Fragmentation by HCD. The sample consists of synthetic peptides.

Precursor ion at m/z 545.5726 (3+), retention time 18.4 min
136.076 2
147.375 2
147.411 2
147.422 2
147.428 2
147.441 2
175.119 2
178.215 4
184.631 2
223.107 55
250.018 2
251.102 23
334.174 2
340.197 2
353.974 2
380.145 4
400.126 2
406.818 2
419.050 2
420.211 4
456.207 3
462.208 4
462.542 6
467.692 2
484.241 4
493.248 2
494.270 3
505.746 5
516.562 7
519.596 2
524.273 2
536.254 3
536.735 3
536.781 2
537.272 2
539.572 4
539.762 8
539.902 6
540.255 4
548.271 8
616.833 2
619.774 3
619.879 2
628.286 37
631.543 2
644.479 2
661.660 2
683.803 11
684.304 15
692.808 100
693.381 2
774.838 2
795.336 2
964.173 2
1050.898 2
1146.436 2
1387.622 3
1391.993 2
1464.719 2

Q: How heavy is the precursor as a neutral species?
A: Applying (m/z − 1.00728) × 3 yields 1633.696 Da.

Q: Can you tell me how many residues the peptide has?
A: A total of 13 residues.

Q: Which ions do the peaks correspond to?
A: 175.119 (y1), 494.270 (y4), 340.197 (y6(2+)), 420.211 (y7(2+)), 484.241 (y8(2+)), 548.271 (y9(2+)), 628.286 (y10(2+)), 692.808 (y11(2+)), 462.208 (y11(3+)), 516.562 (y12(3+)), 251.102 (b2), 380.145 (b3), 539.762 (y9-17(2+)), 619.774 (y10-17(2+)), 683.803 (y11-18(2+)), 223.107 (a2), 539.572 (prec-18(3+)), 539.902 (prec-17(3+)), 136.076 (Imm-Y), 462.542 (y11(3+) 13C), 684.304 (y11-18(2+) 13C)

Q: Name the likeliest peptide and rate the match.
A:
1. SYEC(cam)QQC(cam)GKAFTR (high, 99%)